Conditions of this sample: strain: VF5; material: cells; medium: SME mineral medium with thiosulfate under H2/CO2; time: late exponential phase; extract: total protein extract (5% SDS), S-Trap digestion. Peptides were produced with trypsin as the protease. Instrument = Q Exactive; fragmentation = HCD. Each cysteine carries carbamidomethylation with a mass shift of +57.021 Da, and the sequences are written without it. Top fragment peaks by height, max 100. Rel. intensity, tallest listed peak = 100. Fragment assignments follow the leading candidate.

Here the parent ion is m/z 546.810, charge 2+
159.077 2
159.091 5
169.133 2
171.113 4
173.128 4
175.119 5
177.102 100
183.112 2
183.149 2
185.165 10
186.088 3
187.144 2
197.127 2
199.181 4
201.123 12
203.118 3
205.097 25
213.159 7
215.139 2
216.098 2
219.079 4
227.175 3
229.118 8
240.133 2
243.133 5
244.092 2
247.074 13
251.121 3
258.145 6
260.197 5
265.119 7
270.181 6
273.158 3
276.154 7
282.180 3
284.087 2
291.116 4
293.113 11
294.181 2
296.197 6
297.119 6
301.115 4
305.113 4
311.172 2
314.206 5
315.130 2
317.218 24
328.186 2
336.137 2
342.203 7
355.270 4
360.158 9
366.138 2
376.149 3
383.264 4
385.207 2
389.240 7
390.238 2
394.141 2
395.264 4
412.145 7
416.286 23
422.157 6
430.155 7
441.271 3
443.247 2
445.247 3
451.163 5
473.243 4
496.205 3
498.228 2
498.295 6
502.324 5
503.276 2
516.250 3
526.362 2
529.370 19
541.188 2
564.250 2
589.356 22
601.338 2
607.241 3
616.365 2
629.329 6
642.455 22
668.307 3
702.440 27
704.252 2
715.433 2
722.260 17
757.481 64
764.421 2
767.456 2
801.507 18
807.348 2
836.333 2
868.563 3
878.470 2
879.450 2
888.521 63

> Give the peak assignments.
260.197: y2 +IK, 317.218: y3 +G, 416.286: y4 +V, 529.370: y5 +I, 642.455: y6 +I, 757.481: y7 +D, 888.521: y8 +M, 205.097: b2 +GF, 336.137: b3 +M, 451.163: b4 +D, 564.250: b5 +I, 177.102: a2, 171.113: int GI, 185.165: int IV-CO, 199.181: int II-CO, 201.123: int DI-CO, 213.159: int IV, 219.079: int MD-CO, 227.175: int II, 229.118: int DI, 247.074: int MD, 270.181: int IVG, 342.203: int DII, 360.158: int MDI, 383.264: int IIVG, 394.141: int FMD, 441.271: int DIIV, 473.243: int MDII

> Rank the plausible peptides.
GFMDIIVGIK
Reliability: secure
Looks chimeric with: YEEGQDIVISLLEK, charge 3, m/z 545.95; its peaks: 276.154: y2, 293.113: b2, 389.240: y3, 422.157: b3, 502.324: y4, 589.356: y5, 702.440: y6, 722.260: b6, 801.507: y7